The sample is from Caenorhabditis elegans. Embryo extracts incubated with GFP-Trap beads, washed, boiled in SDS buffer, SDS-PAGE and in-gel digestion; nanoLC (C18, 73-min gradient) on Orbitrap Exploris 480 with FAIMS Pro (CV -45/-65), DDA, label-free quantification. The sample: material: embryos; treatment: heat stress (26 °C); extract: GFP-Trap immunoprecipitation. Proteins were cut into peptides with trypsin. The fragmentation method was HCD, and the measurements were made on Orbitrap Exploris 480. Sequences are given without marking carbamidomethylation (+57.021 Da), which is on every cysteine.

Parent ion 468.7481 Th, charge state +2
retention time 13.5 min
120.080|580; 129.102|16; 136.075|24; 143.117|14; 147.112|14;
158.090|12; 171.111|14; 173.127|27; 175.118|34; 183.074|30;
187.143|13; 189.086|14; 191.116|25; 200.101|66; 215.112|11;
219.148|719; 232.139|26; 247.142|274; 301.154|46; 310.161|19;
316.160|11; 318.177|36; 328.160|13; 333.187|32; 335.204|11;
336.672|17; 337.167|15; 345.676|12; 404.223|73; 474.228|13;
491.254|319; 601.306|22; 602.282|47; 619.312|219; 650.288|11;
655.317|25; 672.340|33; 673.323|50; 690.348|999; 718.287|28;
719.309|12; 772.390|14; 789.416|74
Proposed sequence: FVAQSATGR
ID confidence: 0.99
Matched intensity: 94% | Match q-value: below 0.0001 | Protein match: Nicotinic receptor-associated protein 4 (nra-4, H2KYE0) | Position in protein: 301-309 | Taxon: Caenorhabditis elegans | Order taken from the database: none
Peak assignments: F immonium = 120.08, int. VA-CO = 143.12, y1-NH3 = 158.09, int. VA = 171.11, y1 = 175.12, int. AQ = 200.10, y2-NH3 = 215.11, a2 = 219.15, y2 = 232.14, b2 = 247.14, y6-H2O²⁺ = 301.15, y6²⁺ = 310.16, y3-NH3 = 316.16, b3 = 318.18, y3 = 333.19, y7-H2O²⁺ = 336.67, y7-NH3²⁺ = 337.17, y7²⁺ = 345.68, y4 = 404.22, y5-NH3 = 474.23, y5 = 491.25, y6-H2O = 601.31, y6-NH3 = 602.28, y6 = 619.31, y7-H2O = 672.34, y7-NH3 = 673.32, y7 = 690.35, y8-NH3 = 772.39, y8 = 789.42